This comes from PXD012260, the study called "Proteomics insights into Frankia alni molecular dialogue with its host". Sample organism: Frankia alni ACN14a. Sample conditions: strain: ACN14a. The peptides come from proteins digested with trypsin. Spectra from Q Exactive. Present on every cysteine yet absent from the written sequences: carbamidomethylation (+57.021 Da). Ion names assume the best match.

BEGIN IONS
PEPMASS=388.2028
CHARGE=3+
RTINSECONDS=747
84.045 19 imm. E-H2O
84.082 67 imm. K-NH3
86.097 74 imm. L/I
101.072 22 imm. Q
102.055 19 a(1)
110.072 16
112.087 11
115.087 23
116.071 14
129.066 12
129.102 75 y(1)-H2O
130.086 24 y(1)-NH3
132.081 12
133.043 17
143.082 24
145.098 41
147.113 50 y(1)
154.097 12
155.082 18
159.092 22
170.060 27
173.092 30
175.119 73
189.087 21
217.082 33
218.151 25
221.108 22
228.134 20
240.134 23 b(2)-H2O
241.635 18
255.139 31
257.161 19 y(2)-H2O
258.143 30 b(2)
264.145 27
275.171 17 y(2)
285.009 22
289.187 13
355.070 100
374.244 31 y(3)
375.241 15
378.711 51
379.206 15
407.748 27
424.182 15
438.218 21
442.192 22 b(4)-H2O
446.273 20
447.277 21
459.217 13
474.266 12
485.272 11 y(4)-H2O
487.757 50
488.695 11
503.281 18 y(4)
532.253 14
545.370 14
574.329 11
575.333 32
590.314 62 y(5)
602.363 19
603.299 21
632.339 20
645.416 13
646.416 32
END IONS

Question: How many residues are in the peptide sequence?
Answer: 10 residues.

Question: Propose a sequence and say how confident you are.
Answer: EKDSISEVQK [99%]